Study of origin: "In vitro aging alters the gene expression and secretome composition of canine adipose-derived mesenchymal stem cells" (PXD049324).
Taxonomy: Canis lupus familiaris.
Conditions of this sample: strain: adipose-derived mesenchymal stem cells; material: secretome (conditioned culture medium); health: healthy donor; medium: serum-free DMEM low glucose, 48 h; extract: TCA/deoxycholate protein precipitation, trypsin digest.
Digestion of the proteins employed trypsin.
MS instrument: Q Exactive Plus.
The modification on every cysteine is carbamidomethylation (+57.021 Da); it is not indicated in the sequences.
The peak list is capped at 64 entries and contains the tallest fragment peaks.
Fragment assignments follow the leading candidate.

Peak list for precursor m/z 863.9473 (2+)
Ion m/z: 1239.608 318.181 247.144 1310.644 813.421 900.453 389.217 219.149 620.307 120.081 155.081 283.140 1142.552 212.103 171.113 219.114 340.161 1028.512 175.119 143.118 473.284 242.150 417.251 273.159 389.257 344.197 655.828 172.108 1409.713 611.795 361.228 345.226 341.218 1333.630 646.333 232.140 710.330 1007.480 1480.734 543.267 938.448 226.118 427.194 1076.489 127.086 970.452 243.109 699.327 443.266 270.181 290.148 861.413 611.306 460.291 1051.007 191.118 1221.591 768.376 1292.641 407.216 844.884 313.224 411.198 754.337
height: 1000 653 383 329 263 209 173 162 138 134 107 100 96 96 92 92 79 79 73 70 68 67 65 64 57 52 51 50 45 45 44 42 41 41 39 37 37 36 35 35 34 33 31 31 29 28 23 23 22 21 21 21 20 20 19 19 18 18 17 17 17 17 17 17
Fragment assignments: y1 175.119 | y3 345.226 | y4 473.284 | y7 813.421 | y8 900.453 | y9 1028.512 | y10 1142.552 | y11 1239.608 | y11²⁺ 620.307 | y12 1310.644 | y12²⁺ 655.828 | y13 1409.713 | b2 247.144 | b3 318.181 | b4 417.251 | y11-H2O 1221.591 | y11-H2O²⁺ 611.306 | y11-NH3²⁺ 611.795 | y12-H2O 1292.641 | a2 219.149 | a4 389.257 | int. AV-CO 143.118 | int. AV 171.113 | int. FA-CO 191.118 | int. PN 212.103 | int. FA 219.114 | int. AVA 242.150 | int. NQ 243.109 | int. APN 283.140 | int. PNQ 340.161 | int. FAVA 389.217 | int. APNQ 411.198 | int. PNQS 427.194 | immonium F 120.081
Proposed peptide: VFAVAPNQSPNEQGLR
Estimated confidence: very strong, 99%
Modifications: none
Formula: C75H119N23O24
Theoretical neutral mass: 1725.8798 Da
Mass error: +0.1 ppm
Explained intensity: 83%
Backbone bonds with an ion: 11 of 15
Taxon: Canis lupus
Neutral mass: 1725.880 Da
Order not shown by the fragments: V1-F2, P10-E12, G14-L15